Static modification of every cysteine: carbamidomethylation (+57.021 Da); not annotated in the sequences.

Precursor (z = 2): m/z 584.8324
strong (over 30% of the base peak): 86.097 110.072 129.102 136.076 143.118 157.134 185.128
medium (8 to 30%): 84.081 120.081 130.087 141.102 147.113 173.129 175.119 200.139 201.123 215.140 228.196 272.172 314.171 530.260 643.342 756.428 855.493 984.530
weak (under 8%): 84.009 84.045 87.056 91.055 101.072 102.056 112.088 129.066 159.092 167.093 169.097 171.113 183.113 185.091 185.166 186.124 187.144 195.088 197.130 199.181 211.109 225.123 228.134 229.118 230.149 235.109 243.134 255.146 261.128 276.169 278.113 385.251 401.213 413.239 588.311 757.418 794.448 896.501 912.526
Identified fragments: 84.05 is imm E-H2O, 86.10 is imm L/I, 102.06 is imm E, 112.09 is imm R-NH3, 157.13 is a2, 175.12 is y1, 185.13 is b2, 201.12 is int(EV-CO), 211.11 is int(EV-H2O), 215.14 is int(LE-CO), 225.12 is int(LE-H2O), 229.12 is int(EV), 243.13 is int(LE), 255.15 is y2-NH3, 272.17 is y2, 314.17 is b3, 401.21 is y3, 413.24 is b4, 530.26 is y4, 643.34 is y5, 756.43 is y6, 855.49 is y7, 984.53 is y8
Peptide call: ALEVILEEPR
Chance of being right: 99%
Other candidates: -
Elemental formula: C52H89N13O17; Theoretical neutral mass: 1167.6499 Da; Mass error: +0.3 ppm; Intensity explained: 50%; Backbone bonds with an ion: 8 of 9; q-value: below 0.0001; Observed mass: 1167.650 Da; Order not fixed by the main ion series: A1-L2

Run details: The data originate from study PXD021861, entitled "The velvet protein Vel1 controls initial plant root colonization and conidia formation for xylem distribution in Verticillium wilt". Organism: Verticillium dahliae JR2. The study characterises the four velvet proteins of the plant-pathogenic fungus Verticillium dahliae (Vel1, Vel2, Vel3, Vos1) in development, secondary metabolism and tomato infection. For the proteomics part, GFP-tagged velvet proteins were affinity-purified from vegetative mycelium with GFP-Trap beads and compared with free GFP and wild-type controls to find interaction partners. Recorded for this sample: strain: JR2; material: mycelium; medium: potato dextrose medium; time: 72 h growth; extract: GFP-Trap affinity pull-down. Enzymatic digestion was performed using trypsin. The spectra were recorded on Q Exactive HF. The software merged each recognised isotope cluster into one peak at charge 1.